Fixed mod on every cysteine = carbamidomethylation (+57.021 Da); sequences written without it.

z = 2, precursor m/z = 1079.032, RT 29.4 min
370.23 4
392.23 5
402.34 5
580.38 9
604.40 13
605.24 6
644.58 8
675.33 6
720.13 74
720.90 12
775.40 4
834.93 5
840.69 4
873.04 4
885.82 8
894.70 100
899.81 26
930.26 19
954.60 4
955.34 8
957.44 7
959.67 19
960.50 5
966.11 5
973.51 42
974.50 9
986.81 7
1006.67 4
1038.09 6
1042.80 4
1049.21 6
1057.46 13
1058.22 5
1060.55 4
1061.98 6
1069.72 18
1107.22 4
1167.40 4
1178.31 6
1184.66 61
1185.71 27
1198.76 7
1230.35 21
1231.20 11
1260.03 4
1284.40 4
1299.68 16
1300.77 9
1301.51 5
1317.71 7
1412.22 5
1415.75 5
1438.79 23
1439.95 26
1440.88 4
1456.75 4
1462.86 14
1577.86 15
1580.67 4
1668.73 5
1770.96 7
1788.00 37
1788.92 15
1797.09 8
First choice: ANIAPIDYDPGASEVNQINR
Assignment confidence: 0.99
Modified residues: none | Formula: C92H145N27O33 | Monoisotopic mass: 2156.0498 Da | Matched intensity: 55%
Assignments: {"y_3 +INR": 402.34, "y_5 +NQ": 644.58, "y_8 +SEV": 959.67, "y_11 +PGA": 1184.66, "y_12 +D": 1299.68, "y_13 +Y": 1462.86, "y_14 +D": 1577.86, "y_16 +PI": 1788.00, "y_16 2+": 894.70, "y_17 2+ +A": 930.26, "y_18 2+ +I": 986.81, "b_4": 370.23, "b_6 +PI": 580.38, "b_9 +DYD": 973.51, "b_12 +PGA": 1198.76, "y_10-H2O": 1069.72, "y_16-NH3": 1770.96, "b_8-H2O": 840.69, "b_9-H2O": 955.34, "y_8 M+1": 960.50, "b_9 M+1": 974.50, "y_11 M+1": 1185.71, "y_12 M+1": 1300.77, "y_16 M+1": 1788.92}

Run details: The sample was obtained from Eubacterium limosum. Sample conditions: strain: ATCC 8486; genome: CP019962.1; material: cells; treatment: gamma-butyrobetaine as growth substrate; dose: 50 mM; medium: defined anaerobic low salt medium. enzyme=trypsin. Acquired on Orbitrap Fusion. Fragment tolerance: 0.5 m/z.